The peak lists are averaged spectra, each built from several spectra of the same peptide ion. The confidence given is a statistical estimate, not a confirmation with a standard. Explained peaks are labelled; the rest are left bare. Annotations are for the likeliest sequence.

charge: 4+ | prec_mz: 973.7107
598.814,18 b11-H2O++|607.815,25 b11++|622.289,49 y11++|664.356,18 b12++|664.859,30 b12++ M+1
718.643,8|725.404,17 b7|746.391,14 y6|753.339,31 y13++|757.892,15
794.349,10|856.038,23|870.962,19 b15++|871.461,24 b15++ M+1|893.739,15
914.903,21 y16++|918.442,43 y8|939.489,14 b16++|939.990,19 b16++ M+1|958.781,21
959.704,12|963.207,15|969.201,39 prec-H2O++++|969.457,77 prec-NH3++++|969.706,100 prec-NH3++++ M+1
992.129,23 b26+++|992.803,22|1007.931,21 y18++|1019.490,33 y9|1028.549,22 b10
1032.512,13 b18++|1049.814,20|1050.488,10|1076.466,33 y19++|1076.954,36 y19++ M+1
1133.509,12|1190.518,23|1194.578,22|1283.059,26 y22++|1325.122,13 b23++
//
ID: [Acetyl]-TIAKGPDTTTWIWNLHADAHDFDSHTGDLEEISR, probability 70%; or TIAK[Acetyl]GPDTTTWIWNLHADAHDFDSHTGDLEEISR, probability 20%
The site of the modification is ambiguous.

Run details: Taxon: Zea mays. The technique used to fragment the peptides was CID.